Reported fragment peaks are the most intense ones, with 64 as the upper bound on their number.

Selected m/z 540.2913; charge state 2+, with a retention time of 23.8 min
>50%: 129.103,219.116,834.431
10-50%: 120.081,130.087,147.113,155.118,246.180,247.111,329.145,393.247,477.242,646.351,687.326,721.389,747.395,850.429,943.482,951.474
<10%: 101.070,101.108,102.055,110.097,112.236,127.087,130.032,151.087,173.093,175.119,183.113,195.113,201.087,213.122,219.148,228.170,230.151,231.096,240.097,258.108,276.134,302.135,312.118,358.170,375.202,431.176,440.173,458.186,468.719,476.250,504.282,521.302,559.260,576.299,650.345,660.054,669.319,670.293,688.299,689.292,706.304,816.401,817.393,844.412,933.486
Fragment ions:
m/z 147.113: y(1)
m/z 246.180: y(2)
m/z 393.247: y(3)
m/z 521.302: y(4)
m/z 650.345: y(5)
m/z 721.389: y(6)
m/z 850.429: y(7)
m/z 951.474: y(8)
m/z 476.250: y(8)++
m/z 230.151: b(2)
m/z 687.326: b(6)
m/z 933.486: b(8)
m/z 129.103: y(1)-H2O
m/z 130.087: y(1)-NH3
m/z 228.170: y(2)-H2O
m/z 504.282: y(4)-NH3
m/z 213.122: b(2)-NH3
m/z 669.319: b(6)-H2O
m/z 670.293: b(6)-NH3
m/z 816.401: b(7)-H2O
m/z 101.108: a(1)
m/z 302.135: int TEA
m/z 329.145: int AEQ
m/z 375.202: int QFV
m/z 431.176: int TEAE
m/z 458.186: int EAEQ
m/z 101.070: Imm-Q
m/z 102.055: Imm-E
m/z 120.081: Imm-F
Peptide call: KTEAEQFVK
Chance of being right: 99%
Close rivals: none close
Modifications: none | Explained intensity: 52% | Cleavages seen: 8 of 8 | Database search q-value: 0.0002 | Neutral mass: 1078.568 Da

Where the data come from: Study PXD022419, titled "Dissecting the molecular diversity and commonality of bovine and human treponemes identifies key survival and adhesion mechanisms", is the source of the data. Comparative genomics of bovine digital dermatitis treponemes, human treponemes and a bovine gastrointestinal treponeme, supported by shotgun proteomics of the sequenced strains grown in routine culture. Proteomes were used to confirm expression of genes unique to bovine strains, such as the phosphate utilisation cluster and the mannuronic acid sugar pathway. Conditions of this sample: organism: Treponema pedis; material: cell pellet. Digestion of the proteins employed trypsin. The instrument was Q Exactive.